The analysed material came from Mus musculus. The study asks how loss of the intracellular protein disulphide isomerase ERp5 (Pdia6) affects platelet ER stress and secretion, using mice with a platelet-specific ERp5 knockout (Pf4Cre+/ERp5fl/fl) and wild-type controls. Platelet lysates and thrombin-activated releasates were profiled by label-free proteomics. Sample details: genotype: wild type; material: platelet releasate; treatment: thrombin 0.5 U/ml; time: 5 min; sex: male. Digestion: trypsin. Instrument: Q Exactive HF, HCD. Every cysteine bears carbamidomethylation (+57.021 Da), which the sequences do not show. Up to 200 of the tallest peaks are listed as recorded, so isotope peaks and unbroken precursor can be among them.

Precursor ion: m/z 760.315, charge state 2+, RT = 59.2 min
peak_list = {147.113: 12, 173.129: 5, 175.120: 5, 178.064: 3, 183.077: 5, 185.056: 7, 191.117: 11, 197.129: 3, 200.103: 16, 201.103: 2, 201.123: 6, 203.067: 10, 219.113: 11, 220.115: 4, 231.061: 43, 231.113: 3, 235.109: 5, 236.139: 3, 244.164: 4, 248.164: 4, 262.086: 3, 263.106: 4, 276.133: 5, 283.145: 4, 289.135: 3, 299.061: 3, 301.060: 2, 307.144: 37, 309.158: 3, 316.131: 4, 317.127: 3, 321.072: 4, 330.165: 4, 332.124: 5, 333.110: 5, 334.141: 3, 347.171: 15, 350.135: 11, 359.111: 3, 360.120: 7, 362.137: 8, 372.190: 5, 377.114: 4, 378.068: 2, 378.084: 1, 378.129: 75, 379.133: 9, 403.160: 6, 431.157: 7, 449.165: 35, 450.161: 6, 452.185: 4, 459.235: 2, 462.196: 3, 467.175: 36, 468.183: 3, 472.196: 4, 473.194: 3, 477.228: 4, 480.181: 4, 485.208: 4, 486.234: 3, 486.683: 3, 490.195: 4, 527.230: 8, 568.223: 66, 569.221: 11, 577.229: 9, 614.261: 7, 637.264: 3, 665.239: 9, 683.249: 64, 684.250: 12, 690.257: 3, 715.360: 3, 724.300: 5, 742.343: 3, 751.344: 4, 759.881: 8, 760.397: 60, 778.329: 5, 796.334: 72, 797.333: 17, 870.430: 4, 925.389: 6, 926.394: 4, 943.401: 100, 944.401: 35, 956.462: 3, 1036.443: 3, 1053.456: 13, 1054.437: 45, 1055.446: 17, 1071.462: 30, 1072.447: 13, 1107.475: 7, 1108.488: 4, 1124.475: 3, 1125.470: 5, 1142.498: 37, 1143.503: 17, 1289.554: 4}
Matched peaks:
y7: 943.401
b3: 378.129
y6: 796.334
y4: 568.223
y5: 683.249
y8-NH3: 1054.437
b2: 231.061
y9: 1142.498
y2: 307.144
y3: 467.175
y7 M+1: 944.401
b4: 449.165
y8: 1071.462
y9 M+1: 1143.503
y8-NH3 M+1: 1055.446
y6 M+1: 797.333
internal-AQ: 200.103
internal-FAQ: 347.171
b9: 1053.456
y5 M+1: 684.250
y1: 147.113
internal-FA-CO: 191.117
y4 M+1: 569.221
internal-FA: 219.113
a3: 350.135
a2: 203.067
b3 M+1: 379.133
y5-H2O: 665.239
b5: 577.229
y8-H2O++: 527.230
b4-H2O: 431.157
b3-H2O: 360.120
y7-H2O: 925.389
y9-NH3: 1125.470
b6: 724.300
internal-QF: 276.133
y6-H2O: 778.329
internal-LDTC: 490.195
y7-H2O M+1: 926.394
internal-FA M+1: 220.115
internal-DTC: 377.114
internal-LDT: 330.165
internal-DFA: 334.141
y3 M+1: 468.183
internal-TC: 262.086
internal-DFAQ: 462.196
y2-H2O: 289.135
Putative peptide: DDFAQFLDTCCK
Estimated confidence: confident
Molecular formula: C64H94N16O23S2
Theoretical neutral mass: 1518.6119 Da
Bonds covered: 10 of 11
From protein: Albumin (Alb, P07724)
Residues whose order the peaks leave open: none